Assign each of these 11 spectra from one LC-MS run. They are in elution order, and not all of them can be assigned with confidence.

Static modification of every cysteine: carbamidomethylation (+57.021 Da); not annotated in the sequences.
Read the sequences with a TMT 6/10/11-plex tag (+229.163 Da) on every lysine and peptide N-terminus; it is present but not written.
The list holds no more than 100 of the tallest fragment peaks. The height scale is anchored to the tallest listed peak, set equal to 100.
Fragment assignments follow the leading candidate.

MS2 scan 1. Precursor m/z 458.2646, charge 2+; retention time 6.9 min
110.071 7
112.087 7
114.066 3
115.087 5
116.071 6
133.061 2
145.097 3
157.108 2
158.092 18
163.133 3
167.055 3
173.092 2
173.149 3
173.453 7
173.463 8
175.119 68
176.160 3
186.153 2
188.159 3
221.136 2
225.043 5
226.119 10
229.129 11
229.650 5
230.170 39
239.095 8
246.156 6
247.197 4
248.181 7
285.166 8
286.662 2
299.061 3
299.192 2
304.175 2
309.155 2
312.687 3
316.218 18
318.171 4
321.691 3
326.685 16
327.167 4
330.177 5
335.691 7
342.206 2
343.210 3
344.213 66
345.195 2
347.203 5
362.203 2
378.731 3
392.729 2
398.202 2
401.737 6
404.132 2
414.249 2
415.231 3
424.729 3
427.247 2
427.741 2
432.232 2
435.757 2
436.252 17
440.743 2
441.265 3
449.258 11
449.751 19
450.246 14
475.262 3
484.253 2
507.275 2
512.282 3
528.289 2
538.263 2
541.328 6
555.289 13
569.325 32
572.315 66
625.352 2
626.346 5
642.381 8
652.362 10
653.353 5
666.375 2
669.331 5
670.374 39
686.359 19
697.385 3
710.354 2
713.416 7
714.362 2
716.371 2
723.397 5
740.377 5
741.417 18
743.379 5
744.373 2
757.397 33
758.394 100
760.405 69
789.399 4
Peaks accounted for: 112.087 = R-NH3 immonium, 145.097 = internal-TA-CO, 157.108 = y1-H2O, 158.092 = y1-NH3, 173.092 = internal-TA, 175.119 = y1, 226.119 = internal-AGP, 229.129 = y2-NH3, 230.170 = intact tag, 246.156 = y2, 286.662 = y6++, 316.218 = a1, 327.167 = internal-AGPT, 330.177 = y3-NH3, 344.213 = b1, 347.203 = y3, 449.258 = precursor-H2O++, 449.751 = precursor-NH3++, 484.253 = y5-NH3, 541.328 = a4, 555.289 = y6-NH3, 569.325 = b4, 572.315 = y6, 642.381 = a5, 652.362 = b5-H2O, 653.353 = b5-NH3, 670.374 = b5, 713.416 = a6, 723.397 = b6-H2O, 741.417 = b6
Assignment: NAGPTAR - possible

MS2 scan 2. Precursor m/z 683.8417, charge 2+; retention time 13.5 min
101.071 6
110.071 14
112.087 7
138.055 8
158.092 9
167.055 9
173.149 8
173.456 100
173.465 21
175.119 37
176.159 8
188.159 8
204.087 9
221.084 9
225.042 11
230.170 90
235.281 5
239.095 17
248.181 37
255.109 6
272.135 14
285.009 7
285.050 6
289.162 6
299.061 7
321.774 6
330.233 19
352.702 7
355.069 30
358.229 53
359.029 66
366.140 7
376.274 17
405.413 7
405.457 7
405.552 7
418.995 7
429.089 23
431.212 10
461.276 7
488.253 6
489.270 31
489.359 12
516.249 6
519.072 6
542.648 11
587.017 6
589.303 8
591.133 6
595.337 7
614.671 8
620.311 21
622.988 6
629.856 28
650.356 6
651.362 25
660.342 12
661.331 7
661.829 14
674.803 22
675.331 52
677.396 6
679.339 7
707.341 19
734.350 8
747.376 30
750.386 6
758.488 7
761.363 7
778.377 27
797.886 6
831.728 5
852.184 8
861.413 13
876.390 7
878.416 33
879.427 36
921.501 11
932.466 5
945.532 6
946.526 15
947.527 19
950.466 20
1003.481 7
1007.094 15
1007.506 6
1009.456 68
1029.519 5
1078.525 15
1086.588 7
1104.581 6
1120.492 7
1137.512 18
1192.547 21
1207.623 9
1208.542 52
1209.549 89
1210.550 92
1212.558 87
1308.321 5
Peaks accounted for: 101.071 = Q immonium, 112.087 = R-NH3 immonium, 158.092 = y1-NH3, 175.119 = y1, 230.170 = intact tag, 272.135 = y2-NH3, 289.162 = y2, 330.233 = a1, 358.229 = b1, 461.276 = a2, 488.253 = y4, 489.270 = b2, 589.303 = y5, 620.311 = b3, 660.342 = y6, 675.331 = precursor-NH3++, 707.341 = b4, 747.376 = y7, 750.386 = a5, 778.377 = b5, 861.413 = b6-H2O, 878.416 = y8, 879.427 = b6, 950.466 = b7, 1009.456 = y9, 1078.525 = b8
Assignment: QMMSATAQNR - confident

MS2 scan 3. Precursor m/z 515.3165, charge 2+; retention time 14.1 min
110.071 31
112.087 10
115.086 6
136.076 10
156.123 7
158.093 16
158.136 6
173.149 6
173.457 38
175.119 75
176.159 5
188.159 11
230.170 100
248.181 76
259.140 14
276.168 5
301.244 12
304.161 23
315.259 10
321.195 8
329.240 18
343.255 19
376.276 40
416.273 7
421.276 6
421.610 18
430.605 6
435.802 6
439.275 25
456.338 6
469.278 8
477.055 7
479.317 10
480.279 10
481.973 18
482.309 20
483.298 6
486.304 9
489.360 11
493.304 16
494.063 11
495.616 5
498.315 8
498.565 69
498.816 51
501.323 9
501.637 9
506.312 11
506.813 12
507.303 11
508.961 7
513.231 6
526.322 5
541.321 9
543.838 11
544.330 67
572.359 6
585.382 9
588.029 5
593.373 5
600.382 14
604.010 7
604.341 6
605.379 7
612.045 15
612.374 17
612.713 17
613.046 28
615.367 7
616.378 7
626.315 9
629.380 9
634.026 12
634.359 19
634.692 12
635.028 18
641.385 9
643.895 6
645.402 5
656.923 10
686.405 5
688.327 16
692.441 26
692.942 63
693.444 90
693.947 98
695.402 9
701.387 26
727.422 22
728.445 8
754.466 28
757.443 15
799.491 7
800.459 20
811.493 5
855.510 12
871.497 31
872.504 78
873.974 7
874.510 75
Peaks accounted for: 112.087 = R-NH3 immonium, 158.093 = y1-NH3, 175.119 = y1, 230.170 = intact tag, 259.140 = y2-NH3, 276.168 = y2, 301.244 = a1, 329.240 = b1, 416.273 = b2, 469.278 = y4-NH3, 486.304 = y4, 506.312 = precursor-H2O++, 506.813 = precursor-H2O++ isotope, 526.322 = b3-H2O, 544.330 = b3, 641.385 = b4, 701.387 = y6, 754.466 = b5, 855.510 = b6
Assignment: VSQPLTR - probable

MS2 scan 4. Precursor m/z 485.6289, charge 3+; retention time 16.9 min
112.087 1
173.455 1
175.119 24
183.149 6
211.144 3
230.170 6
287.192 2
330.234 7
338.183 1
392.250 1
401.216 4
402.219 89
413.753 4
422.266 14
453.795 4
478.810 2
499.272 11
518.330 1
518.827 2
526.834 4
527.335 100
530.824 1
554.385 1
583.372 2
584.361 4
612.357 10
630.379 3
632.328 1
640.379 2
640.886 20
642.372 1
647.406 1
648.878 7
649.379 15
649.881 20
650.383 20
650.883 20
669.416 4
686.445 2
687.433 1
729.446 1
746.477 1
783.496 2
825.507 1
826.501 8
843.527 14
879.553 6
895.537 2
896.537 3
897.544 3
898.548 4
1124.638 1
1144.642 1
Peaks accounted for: 112.087 = R-NH3 immonium, 175.119 = y1, 183.149 = internal-PL-CO, 211.144 = internal-PL, 230.170 = intact tag, 287.192 = b1, 402.219 = b2, 413.753 = y5-NH3++, 422.266 = y5++, 478.810 = y6++, 499.272 = b3, 518.330 = y7-H2O++, 518.827 = y7-NH3++, 527.335 = y7++, 554.385 = internal-PVK, 583.372 = b7++, 584.361 = a4, 612.357 = b4, 630.379 = y3-NH3, 640.886 = b8++, 647.406 = y3, 669.416 = internal-PVKD, 729.446 = y4-NH3, 746.477 = y4, 826.501 = y5-NH3, 843.527 = y5, 879.553 = internal-PLPVKD
Assignment: GDPLPVKDR - confident

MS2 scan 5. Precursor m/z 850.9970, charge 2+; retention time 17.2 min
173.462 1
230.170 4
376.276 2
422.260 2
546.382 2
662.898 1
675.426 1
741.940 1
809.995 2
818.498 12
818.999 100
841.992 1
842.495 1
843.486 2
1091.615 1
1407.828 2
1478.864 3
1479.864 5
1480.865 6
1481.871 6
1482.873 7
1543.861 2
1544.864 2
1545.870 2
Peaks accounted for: 230.170 = intact tag, 376.276 = y1, 546.382 = y3, 662.898 = y7++, 675.426 = y4, 818.999 = precursor-CH4SO++, 841.992 = precursor-H2O++, 842.495 = precursor-NH3++, 1091.615 = b5-CH4SO
Assignment: M[Oxidation]YKEEGLK - probable

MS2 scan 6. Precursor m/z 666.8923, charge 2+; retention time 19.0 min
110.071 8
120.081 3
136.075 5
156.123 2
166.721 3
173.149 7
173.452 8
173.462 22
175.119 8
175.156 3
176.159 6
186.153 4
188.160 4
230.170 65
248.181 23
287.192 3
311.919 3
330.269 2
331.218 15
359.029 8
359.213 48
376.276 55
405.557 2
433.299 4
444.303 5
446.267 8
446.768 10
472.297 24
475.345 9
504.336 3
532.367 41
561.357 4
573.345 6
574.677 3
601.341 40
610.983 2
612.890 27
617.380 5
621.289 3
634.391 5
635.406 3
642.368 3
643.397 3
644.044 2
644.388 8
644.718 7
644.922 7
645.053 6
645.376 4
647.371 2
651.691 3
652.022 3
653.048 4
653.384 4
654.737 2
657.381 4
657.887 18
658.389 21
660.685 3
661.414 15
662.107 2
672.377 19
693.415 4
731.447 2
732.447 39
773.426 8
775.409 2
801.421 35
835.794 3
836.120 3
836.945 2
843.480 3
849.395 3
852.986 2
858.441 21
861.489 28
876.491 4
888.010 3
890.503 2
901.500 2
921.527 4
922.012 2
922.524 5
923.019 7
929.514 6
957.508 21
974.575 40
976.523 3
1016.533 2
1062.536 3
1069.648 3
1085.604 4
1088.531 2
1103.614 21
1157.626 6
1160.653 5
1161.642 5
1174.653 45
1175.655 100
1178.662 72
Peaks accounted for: 230.170 = intact tag, 331.218 = a1, 359.213 = b1, 376.276 = y1, 444.303 = a2, 472.297 = b2, 475.345 = y2, 532.367 = y3, 573.345 = a3, 601.341 = b3, 643.397 = y4-H2O, 644.388 = y4-NH3, 657.887 = precursor-H2O++, 658.389 = precursor-H2O++ isotope, 661.414 = y4, 672.377 = b4, 732.447 = y5, 773.426 = a5, 801.421 = b5, 843.480 = y6-H2O, 858.441 = b6, 861.489 = y6, 929.514 = a7, 957.508 = b7, 974.575 = y7
Assignment: ELEAEGVK - confident

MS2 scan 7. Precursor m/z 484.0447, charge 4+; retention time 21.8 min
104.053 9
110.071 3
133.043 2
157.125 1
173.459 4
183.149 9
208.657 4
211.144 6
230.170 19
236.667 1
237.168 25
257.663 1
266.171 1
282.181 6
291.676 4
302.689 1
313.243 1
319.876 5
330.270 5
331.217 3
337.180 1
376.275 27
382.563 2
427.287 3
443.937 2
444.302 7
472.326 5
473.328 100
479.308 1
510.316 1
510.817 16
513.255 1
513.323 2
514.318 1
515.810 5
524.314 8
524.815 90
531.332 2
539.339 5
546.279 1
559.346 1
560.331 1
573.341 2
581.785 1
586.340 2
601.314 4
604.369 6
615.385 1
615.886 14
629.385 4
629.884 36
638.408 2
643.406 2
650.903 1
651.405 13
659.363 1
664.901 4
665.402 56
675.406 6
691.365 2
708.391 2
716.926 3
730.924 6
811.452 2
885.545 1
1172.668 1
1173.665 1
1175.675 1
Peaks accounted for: 104.053 = M immonium, 133.043 = C(cam) immonium, 183.149 = internal-PL-CO, 211.144 = internal-PL, 230.170 = intact tag, 237.168 = y2++, 282.181 = internal-PLA, 302.689 = y3++, 331.217 = b1, 376.275 = y1, 444.302 = b2, 473.328 = y2, 513.323 = b3-H2O, 515.810 = b5-H2O++, 524.815 = b5++, 531.332 = b3, 573.341 = b6++, 604.369 = y3, 629.884 = b7++, 665.402 = b8++, 675.406 = y4, 691.365 = b4, 730.924 = b9++, 885.545 = y6
Assignment: TISCKPLAMPK - confident

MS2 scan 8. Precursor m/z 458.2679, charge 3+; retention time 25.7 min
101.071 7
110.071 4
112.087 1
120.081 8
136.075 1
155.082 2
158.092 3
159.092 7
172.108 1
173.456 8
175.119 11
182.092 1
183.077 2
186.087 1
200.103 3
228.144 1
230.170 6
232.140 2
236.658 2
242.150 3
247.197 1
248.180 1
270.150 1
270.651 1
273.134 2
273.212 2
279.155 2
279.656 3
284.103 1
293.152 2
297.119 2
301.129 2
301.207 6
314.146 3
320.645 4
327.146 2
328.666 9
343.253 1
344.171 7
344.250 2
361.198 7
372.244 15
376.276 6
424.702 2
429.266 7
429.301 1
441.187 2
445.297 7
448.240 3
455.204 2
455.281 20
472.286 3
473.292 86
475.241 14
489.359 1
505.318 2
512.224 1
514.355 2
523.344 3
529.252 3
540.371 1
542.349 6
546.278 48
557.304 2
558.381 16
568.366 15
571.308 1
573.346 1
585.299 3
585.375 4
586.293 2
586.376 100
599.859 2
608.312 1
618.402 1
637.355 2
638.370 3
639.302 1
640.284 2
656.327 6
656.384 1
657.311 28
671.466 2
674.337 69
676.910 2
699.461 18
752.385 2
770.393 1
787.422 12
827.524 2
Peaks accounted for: 101.071 = Q immonium, 112.087 = R-NH3 immonium, 158.092 = y1-NH3, 159.092 = W immonium, 172.108 = internal-QA-CO, 175.119 = y1, 186.087 = internal-AN, 200.103 = internal-QA, 230.170 = intact tag, 242.150 = internal-IQ, 273.134 = internal-NW-CO, 273.212 = a1, 301.129 = internal-NW, 301.207 = b1, 314.146 = internal-QAN, 344.171 = y2-NH3, 344.250 = a2, 361.198 = y2, 372.244 = b2, 445.297 = a3, 455.281 = b3-H2O, 473.292 = b3, 475.241 = y3, 529.252 = y4-NH3, 546.278 = y4, 558.381 = a4, 568.366 = b4-H2O, 586.376 = b4, 657.311 = y5-NH3, 671.466 = a5, 674.337 = y5, 699.461 = b5, 770.393 = y6-NH3, 787.422 = y6, 827.524 = b6
Assignment: AATLIQANWR - confident

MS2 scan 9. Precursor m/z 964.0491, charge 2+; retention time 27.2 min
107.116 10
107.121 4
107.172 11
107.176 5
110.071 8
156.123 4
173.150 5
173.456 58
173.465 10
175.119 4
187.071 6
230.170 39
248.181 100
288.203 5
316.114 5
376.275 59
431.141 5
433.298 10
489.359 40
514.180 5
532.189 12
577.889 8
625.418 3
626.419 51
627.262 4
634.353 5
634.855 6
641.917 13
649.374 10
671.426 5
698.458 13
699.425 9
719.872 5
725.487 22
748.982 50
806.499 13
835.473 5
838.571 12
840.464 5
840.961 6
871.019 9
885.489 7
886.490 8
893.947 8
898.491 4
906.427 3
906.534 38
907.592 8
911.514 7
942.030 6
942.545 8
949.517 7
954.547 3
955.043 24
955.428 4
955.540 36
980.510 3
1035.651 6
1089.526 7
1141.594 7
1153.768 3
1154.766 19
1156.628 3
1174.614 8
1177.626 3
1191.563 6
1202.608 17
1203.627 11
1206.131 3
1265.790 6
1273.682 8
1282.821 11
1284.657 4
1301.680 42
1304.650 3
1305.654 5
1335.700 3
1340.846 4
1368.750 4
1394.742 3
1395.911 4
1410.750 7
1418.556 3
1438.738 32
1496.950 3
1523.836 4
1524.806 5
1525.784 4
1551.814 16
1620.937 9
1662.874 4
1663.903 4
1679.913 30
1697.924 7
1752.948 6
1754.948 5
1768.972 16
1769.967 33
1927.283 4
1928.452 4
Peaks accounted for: 110.071 = H immonium, 230.170 = intact tag, 316.114 = internal-AED, 376.275 = y1, 489.359 = y2, 626.419 = y3, 719.872 = b11++, 725.487 = y4, 838.571 = y5, 907.592 = y6-H2O, 955.043 = precursor-H2O++, 955.540 = precursor-NH3++, 1035.651 = y7-H2O, 1089.526 = b8, 1174.614 = a9, 1202.608 = b9, 1273.682 = a10, 1284.657 = b10-NH3, 1301.680 = b10, 1410.750 = a11, 1438.738 = b11, 1551.814 = b12
Assignment: DAEDTLQSLVHIK - probable

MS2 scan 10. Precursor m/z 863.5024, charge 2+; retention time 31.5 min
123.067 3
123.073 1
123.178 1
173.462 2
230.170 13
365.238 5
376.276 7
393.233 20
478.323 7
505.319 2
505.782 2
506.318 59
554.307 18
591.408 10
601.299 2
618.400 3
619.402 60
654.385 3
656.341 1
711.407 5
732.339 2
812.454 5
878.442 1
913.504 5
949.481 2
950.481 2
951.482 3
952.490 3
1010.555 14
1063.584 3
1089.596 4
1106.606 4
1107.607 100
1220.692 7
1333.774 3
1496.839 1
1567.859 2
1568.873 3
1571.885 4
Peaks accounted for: 230.170 = intact tag, 365.238 = a1, 376.276 = y1, 393.233 = b1, 478.323 = a2, 505.782 = y7++, 506.318 = b2, 554.307 = y8++, 591.408 = a3, 601.299 = internal-PPTTGF, 619.402 = b3, 654.385 = y3, 711.407 = y4, 812.454 = y5, 913.504 = y6, 1010.555 = y7, 1089.596 = y8-H2O, 1107.607 = y8, 1220.692 = y9, 1333.774 = y10
Assignment: YLIPPTTGFMK - confident

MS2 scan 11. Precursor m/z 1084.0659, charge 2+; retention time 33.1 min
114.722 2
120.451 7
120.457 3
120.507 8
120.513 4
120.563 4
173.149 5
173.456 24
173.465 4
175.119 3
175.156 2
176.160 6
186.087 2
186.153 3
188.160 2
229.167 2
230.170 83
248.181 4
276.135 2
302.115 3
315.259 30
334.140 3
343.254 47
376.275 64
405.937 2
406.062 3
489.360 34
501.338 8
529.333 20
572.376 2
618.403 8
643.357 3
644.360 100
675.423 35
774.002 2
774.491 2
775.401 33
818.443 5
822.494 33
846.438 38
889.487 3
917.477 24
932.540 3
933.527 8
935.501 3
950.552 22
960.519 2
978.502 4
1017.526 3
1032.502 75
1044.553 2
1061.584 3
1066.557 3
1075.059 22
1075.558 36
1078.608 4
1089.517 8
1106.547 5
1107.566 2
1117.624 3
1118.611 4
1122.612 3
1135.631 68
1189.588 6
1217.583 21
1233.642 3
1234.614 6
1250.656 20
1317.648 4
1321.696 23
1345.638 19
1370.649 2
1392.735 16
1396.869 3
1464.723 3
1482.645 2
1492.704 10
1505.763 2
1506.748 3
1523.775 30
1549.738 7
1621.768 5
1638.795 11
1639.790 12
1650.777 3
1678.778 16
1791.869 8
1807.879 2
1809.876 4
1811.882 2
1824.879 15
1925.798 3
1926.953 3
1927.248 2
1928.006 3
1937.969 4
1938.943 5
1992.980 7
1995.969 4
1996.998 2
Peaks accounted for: 186.087 = internal-GQ, 230.170 = intact tag, 276.135 = internal-QF, 302.115 = internal-WD, 315.259 = a1, 334.140 = internal-FGE, 343.254 = b1, 376.275 = y1, 489.360 = y2, 501.338 = a2, 529.333 = b2, 618.403 = y3, 644.360 = b3, 675.423 = y4, 775.401 = b4, 818.443 = a5, 822.494 = y5, 846.438 = b5, 917.477 = b6, 932.540 = y6-H2O, 933.527 = y6-NH3, 950.552 = y6, 1032.502 = b7, 1061.584 = y7-NH3, 1075.059 = precursor-H2O++, 1075.558 = precursor-NH3++, 1078.608 = y7, 1089.517 = b8, 1117.624 = y8-H2O, 1118.611 = y8-NH3, 1135.631 = y8, 1189.588 = a9, 1217.583 = b9, 1233.642 = y9-NH3, 1250.656 = y9, 1317.648 = a10, 1321.696 = y10, 1345.638 = b10, 1392.735 = y11, 1464.723 = a11, 1492.704 = b11, 1505.763 = y12-H2O, 1506.748 = y12-NH3, 1523.775 = y12, 1549.738 = b12, 1621.768 = y13-NH3, 1638.795 = y13, 1639.790 = y13 isotope, 1650.777 = a13, 1678.778 = b13, 1791.869 = b14, 1824.879 = y14
Assignment: LWDMAADGQQFGEIK - confident

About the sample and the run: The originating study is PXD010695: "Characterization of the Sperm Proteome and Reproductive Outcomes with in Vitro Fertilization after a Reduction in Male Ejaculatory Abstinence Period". Species sampled: Homo sapiens. The proteins had been digested by trypsin. Spectra were recorded on Orbitrap Fusion using HCD fragmentation.